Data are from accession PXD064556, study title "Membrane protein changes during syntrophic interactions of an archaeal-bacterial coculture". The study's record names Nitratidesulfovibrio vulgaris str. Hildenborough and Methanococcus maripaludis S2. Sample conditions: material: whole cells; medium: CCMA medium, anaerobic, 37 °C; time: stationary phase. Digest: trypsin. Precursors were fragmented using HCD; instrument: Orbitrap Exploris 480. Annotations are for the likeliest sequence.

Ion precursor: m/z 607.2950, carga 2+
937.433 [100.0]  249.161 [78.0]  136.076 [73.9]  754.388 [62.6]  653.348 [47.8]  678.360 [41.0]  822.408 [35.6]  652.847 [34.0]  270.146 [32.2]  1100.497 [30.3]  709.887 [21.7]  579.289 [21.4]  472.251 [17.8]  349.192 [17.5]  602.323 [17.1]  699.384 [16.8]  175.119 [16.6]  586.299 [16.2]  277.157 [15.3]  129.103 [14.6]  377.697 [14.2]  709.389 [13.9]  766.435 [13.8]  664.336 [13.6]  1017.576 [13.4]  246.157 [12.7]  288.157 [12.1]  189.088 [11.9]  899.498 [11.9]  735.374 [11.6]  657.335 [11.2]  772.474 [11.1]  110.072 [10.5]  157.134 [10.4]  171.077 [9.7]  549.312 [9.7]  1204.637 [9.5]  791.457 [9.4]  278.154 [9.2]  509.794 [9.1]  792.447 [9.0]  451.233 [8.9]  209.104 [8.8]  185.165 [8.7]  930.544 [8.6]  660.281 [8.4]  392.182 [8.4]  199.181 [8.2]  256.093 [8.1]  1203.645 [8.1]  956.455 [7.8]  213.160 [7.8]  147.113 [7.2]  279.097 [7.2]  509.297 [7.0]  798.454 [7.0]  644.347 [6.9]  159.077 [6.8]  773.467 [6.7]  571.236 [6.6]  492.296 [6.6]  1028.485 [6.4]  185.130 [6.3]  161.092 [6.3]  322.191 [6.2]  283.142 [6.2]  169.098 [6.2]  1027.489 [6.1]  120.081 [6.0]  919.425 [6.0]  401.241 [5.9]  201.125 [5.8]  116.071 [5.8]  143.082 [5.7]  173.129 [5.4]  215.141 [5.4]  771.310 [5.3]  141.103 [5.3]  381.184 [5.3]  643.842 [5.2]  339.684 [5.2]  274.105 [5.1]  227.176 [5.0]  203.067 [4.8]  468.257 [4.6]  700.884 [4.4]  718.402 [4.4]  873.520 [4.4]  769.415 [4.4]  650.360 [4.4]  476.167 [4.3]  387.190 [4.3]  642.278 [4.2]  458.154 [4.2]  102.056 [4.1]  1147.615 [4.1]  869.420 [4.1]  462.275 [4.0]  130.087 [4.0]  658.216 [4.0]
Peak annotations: {"y1 +K": 147.11, "y2 +M": 278.15, "y3 +A": 349.19, "y4 +I": 462.28, "y5 +S": 549.31, "y6 +D": 664.34, "y7 +A": 735.37, "y8 +S": 822.41, "y9 +D": 937.43, "y10 +Y": 1100.50, "b2 +LY": 277.16, "b3 +D": 392.18, "y1-H2O": 129.10, "y1-NH3": 130.09, "y9-H2O": 919.43, "a2": 249.16, "internal-DSA-H2O": 256.09, "internal-DSA": 274.11, "internal-ADSI": 387.19, "Y immonium": 136.08}
Rank 1: LYDSADSIAMK (tentative, 50%) / LYDSADSLAMK (tentative, 50%)
Probable co-eluting peptide: AHLEQVLASDPANPEAR [z=3] - y1 175.12, b2 209.10, y2 246.16, b3 322.19, b4 451.23, y4 472.25, b5 579.29, y5 586.30, y6 657.34, b6 678.36, y7 754.39, y8 869.42, y10 1027.49